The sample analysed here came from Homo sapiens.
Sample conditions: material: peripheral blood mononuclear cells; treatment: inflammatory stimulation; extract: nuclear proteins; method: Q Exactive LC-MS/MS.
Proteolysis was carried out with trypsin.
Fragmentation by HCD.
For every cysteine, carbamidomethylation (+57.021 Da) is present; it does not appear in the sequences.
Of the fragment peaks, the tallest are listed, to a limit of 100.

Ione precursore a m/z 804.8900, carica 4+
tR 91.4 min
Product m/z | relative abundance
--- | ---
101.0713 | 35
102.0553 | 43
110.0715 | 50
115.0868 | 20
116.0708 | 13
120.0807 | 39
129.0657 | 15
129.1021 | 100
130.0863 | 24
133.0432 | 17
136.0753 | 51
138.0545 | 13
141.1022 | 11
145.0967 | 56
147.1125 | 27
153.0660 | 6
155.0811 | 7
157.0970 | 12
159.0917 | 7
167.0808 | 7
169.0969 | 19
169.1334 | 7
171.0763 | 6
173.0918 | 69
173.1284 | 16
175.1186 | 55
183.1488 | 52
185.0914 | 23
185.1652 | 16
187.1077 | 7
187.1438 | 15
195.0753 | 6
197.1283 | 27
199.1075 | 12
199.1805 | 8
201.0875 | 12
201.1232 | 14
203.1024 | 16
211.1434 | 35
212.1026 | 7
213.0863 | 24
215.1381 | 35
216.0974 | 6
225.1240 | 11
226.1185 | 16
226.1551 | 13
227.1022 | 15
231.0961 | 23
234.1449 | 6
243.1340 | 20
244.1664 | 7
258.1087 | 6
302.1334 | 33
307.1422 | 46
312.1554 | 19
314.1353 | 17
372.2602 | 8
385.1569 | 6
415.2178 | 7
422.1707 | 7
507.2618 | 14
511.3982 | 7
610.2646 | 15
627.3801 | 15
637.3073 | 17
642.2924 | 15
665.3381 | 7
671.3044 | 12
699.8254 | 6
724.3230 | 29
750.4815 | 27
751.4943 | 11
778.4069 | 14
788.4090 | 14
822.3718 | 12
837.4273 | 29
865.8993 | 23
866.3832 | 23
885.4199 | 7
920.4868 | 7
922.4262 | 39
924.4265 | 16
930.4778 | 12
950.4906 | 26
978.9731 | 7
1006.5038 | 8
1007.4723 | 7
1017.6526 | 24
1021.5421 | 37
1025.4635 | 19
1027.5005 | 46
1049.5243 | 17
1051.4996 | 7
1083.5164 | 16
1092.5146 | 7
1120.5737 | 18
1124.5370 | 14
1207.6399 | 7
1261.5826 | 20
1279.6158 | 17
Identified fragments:
y1	147.11
y2	307.14
y3	422.17
y9	1025.46
y10	1124.54
y11	1261.58
y12++	699.83
y15++	822.37
y16++	865.90
y17++	922.43
y18++	978.97
y19++	1027.50
b2	173.09
b3	302.13
b4	415.22
y1-H2O	129.10
y1-NH3	130.09
y20-NH3++	1083.52
b2-H2O	155.08
a2	145.10
immonium E	102.06
immonium H	110.07
immonium C(cam)	133.04
Shortlist:
1) TAELSGSSSTLEPIISSSAHHVTTVNSTN(deam)CK - high, 95%
2) TAELSGSSSTLEPIISSSAHHVTTVN(deam)STNCK - very low, 5%
The site of the modification is ambiguous.
PTMs: deamidation on N29 | Chemical formula: C132H218N38O53S | Calculated monoisotopic mass: 3215.5252 Da | Explained intensity: 35% | Bonds covered: 15 of 30 | Protein match: Nuclear pore complex protein Nup153 (NUP153, P49790) | Protein's organism: Homo sapiens | Measured neutral mass: 3215.531 Da | Order not shown by the fragments: T1-A2, S5-E12, S17-A19, T23-T28